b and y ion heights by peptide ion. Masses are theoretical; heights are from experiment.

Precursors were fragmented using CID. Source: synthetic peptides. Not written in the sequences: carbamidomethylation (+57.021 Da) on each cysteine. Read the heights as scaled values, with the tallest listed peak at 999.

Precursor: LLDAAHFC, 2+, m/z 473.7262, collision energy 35
833.361, 50 (y7); 768.404, 40 (b7); 720.277, 999 (y6); 621.336, 30 (b6); 605.250, 110 (y5); 534.213, 80 (y4)
463.176, 30 (y3); 417.184, 20 (y7²⁺); 413.239, 30 (b4); 342.202, 80 (b3); 326.117, 30 (y2); 227.175, 280 (b2)
179.048, 20 (y1)

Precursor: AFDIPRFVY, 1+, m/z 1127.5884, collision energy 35
946.515, 90 (b8); 909.483, 40 (y7); 847.446, 40 (b7); 794.456, 999 (y6); 700.378, 50 (b6); 681.372, 160 (y5)
584.319, 40 (y4)

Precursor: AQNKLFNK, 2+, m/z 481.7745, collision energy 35
816.436, 180 (b7); 763.446, 999 (y6); 702.393, 340 (b6); 649.403, 250 (y5); 555.325, 260 (b5); 521.308, 509 (y4)
446.256, 250 (y7²⁺); 442.241, 200 (b4); 408.722, 80 (b7²⁺); 408.224, 509 (y3); 382.227, 230 (y6²⁺); 351.700, 20 (b6²⁺)
325.205, 10 (y5²⁺); 314.146, 110 (b3); 261.156, 310 (y2); 200.103, 440 (b2); 147.113, 90 (y1)

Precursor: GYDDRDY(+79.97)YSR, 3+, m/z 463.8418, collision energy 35
668.244, 10 (y4); 585.217, 999 (y8²⁺); 527.703, 90 (y7²⁺); 483.155, 20 (b7²⁺); 425.214, 40 (y3); 392.139, 10 (y5²⁺)
336.119, 20 (b3); 262.151, 10 (y2); 221.092, 60 (b2)

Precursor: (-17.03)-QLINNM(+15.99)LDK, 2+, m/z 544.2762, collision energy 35
941.440, 230 (b8); 863.429, 30 (y7); 826.413, 170 (b7); 750.345, 999 (y6); 713.329, 210 (b6); 636.302, 470 (y5)
566.293, 130 (b5); 522.259, 500 (y4); 488.760, 20 (y8²⁺); 452.250, 140 (b4); 432.218, 689 (y7²⁺); 375.224, 200 (y3)
338.207, 300 (b3); 262.140, 210 (y2); 261.633, 20 (y4²⁺); 225.123, 30 (b2)

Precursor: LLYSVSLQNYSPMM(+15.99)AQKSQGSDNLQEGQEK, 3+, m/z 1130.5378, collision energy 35
1842.876, 20 (b16); 1643.781, 20 (b14); 1622.250, 121 (b29²⁺); 1582.219, 192 (y28²⁺); 1500.687, 121 (y27²⁺); 1496.745, 20 (b13)
1493.700, 61 (b27²⁺); 1457.171, 71 (y26²⁺); 1419.635, 91 (y13); 1407.637, 959 (y25²⁺); 1400.668, 131 (b25²⁺); 1365.705, 313 (b12)
1364.121, 262 (y24²⁺); 1336.638, 91 (b24²⁺); 1332.603, 40 (y12); 1307.579, 313 (y23²⁺); 1280.096, 20 (b23²⁺); 1268.652, 111 (b11)
1243.550, 585 (y22²⁺); 1223.075, 111 (b22²⁺); 1204.544, 252 (y11); 1186.528, 444 (y21²⁺); 1181.620, 141 (b10); 1165.561, 30 (b21²⁺)
1147.523, 91 (y10); 1122.045, 71 (b20²⁺); 1104.997, 999 (y20²⁺); 1093.535, 151 (b19²⁺); 1061.481, 898 (y19²⁺); 1060.491, 91 (y9)
1029.505, 71 (b18²⁺); 1018.557, 111 (b9); 1012.954, 61 (y18²⁺); 985.989, 40 (b17²⁺); 947.434, 111 (y17²⁺); 945.464, 141 (y8)
904.514, 91 (b8); 873.916, 50 (y16²⁺); 838.398, 40 (y15²⁺); 831.421, 50 (y7); 776.455, 30 (b7); 774.368, 282 (y14²⁺)
718.337, 121 (y6); 663.371, 20 (b6); 590.278, 91 (y5); 576.339, 30 (b5); 530.749, 10 (y9²⁺); 477.271, 20 (b4)
473.235, 10 (y8²⁺); 461.235, 71 (y4); 390.239, 10 (b3)

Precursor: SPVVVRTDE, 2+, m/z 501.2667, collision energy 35
854.473, 80 (b8); 817.441, 340 (y7); 739.446, 70 (b7); 718.373, 759 (y6); 638.398, 140 (b6); 619.305, 999 (y5)
520.236, 240 (y4); 482.297, 310 (b5); 457.751, 220 (y8²⁺); 427.740, 240 (b8²⁺); 409.224, 140 (y7²⁺); 383.229, 360 (b4)
370.227, 10 (b7²⁺); 364.135, 50 (y3); 319.703, 20 (b6²⁺); 284.160, 330 (b3); 263.087, 60 (y2); 185.092, 70 (b2)
148.060, 20 (y1)

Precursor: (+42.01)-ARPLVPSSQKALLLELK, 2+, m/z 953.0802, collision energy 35
1759.048, 20 (b16); 1645.964, 60 (b15); 1636.004, 90 (y15); 1516.921, 120 (b14); 1403.837, 130 (b13); 1326.799, 140 (y12)
1290.753, 110 (b12); 1177.669, 90 (b11); 1142.714, 10 (y10); 1106.632, 130 (b10); 1055.682, 10 (y9); 978.537, 200 (b9)
927.624, 20 (y8); 896.556, 40 (y16²⁺); 880.027, 60 (b16²⁺); 850.478, 100 (b8); 823.485, 100 (b15²⁺); 818.506, 10 (y15²⁺)
799.529, 60 (y7); 769.979, 20 (y14²⁺); 763.446, 70 (b7); 758.964, 20 (b14²⁺); 728.492, 80 (y6); 713.437, 20 (y13²⁺)
702.422, 20 (b13²⁺); 676.414, 20 (b6); 663.903, 20 (y12²⁺); 645.880, 30 (b12²⁺); 615.408, 50 (y5); 589.338, 40 (b11²⁺)
579.361, 999 (b5); 571.861, 20 (y10²⁺); 553.819, 20 (b10²⁺); 528.345, 30 (y9²⁺); 502.324, 70 (y4); 480.293, 70 (b4)
425.743, 10 (b8²⁺); 389.239, 20 (y3); 367.209, 30 (b3); 270.156, 20 (b2)

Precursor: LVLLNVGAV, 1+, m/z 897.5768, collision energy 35
784.493, 38 (y8); 780.498, 999 (b8); 709.461, 192 (b7); 685.424, 192 (y7); 652.439, 788 (b6); 572.340, 135 (y6)
553.371, 269 (b5); 459.256, 115 (y5); 439.328, 38 (b4)